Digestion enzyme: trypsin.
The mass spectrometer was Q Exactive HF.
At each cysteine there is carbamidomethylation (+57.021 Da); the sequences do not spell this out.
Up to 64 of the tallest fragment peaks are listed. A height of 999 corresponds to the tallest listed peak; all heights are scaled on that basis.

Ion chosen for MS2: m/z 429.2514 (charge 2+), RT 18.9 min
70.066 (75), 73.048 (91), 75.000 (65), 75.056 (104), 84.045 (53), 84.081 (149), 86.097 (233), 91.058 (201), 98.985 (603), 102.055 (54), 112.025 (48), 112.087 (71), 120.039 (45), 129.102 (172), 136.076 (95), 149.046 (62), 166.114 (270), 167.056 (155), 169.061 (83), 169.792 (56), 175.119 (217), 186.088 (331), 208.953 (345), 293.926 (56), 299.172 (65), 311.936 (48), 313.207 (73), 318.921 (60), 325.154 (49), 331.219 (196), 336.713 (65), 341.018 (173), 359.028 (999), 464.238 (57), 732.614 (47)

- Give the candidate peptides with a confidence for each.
  GQILDRR (prob. 0.95)

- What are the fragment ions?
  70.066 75 none
73.048 91 none
75.000 65 none
75.056 104 none
84.045 53 immonium Q-NH3
84.081 149 none
86.097 233 immonium L/I
91.058 201 none
98.985 603 none
102.055 54 none
112.025 48 none
112.087 71 immonium R-NH3
120.039 45 none
129.102 172 none
136.076 95 none
149.046 62 none
166.114 270 none
167.056 155 none
169.061 83 b2-NH3
169.792 56 none
175.119 217 y1
186.088 331 b2
208.953 345 none
293.926 56 none
299.172 65 b3
311.936 48 none
313.207 73 y2-H2O
318.921 60 none
325.154 49 none
331.219 196 y2
336.713 65 y5++
341.018 173 none
359.028 999 none
464.238 57 none
732.614 47 none

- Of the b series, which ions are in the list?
  b2 and b3.

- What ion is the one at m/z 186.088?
  Ion b2 is the peak at m/z 186.088: the first 2 residues (GQ), charge 1+.

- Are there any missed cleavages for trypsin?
  1 skipped, after R6.